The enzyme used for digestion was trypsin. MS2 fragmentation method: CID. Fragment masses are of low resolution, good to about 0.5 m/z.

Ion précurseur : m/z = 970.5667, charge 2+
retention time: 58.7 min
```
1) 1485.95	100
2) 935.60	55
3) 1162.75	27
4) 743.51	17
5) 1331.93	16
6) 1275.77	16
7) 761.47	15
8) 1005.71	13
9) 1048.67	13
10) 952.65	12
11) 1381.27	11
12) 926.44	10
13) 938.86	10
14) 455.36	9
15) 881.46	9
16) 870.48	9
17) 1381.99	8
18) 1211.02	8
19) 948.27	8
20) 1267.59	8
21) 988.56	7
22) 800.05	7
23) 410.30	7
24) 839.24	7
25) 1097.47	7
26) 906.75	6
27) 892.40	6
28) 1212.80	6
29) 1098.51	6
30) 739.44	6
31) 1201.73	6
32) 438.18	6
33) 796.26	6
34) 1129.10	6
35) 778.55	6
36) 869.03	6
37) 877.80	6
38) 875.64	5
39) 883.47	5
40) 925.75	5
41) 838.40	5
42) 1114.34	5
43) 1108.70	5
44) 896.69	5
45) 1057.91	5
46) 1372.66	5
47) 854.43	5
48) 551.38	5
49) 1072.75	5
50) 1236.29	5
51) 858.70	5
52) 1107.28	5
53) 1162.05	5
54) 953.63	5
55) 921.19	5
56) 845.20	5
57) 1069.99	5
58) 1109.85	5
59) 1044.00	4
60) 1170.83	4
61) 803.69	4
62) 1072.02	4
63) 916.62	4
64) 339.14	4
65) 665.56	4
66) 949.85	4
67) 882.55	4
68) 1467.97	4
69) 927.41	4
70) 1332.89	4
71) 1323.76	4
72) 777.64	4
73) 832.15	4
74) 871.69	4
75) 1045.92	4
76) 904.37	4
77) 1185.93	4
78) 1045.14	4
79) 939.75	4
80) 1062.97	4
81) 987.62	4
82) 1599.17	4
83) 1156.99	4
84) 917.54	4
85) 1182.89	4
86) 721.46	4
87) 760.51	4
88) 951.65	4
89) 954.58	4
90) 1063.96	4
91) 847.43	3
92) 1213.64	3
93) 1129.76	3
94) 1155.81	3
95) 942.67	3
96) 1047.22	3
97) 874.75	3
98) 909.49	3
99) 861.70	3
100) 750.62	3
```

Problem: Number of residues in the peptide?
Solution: Its length is 19 residues.

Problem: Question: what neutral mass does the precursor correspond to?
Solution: M = (m/z − 1.00728) × 2 = 1939.119 Da.

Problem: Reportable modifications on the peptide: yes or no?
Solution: No, none to report.

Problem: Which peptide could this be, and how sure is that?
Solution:
1. VGNALPLINIPVGTVVHNI: 0.99

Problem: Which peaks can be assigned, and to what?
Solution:
m/z 1485.95: y14+
m/z 935.60: y9+
m/z 1162.75: y11+
m/z 743.51: y14++
m/z 1331.93: a14+
m/z 1275.77: y12+
m/z 761.47: b8-NH3+
m/z 1005.71: b10+
m/z 1048.67: y10+
m/z 455.36: b5+
m/z 988.56: b10-NH3+
m/z 739.44: y7+
m/z 1201.73: b12+
m/z 778.55: b8+
m/z 875.64: b9-NH3+
m/z 1467.97: y14-H2O+
m/z 987.62: b10-H2O+
m/z 721.46: y7-H2O+
m/z 760.51: b8-H2O+
m/z 750.62: a8+

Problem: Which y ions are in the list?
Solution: y7, y9, y10, y11, y12 and y14.

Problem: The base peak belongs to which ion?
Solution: The identity of the m/z 1485.95 peak is y14+: the last 14 residues (PLINIPVGTVVHNI), charge 1+.

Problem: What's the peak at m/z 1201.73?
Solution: The peak at m/z 1201.73 is the ion b12+, which here means the first 12 residues (VGNALPLINIPV), charge 1+.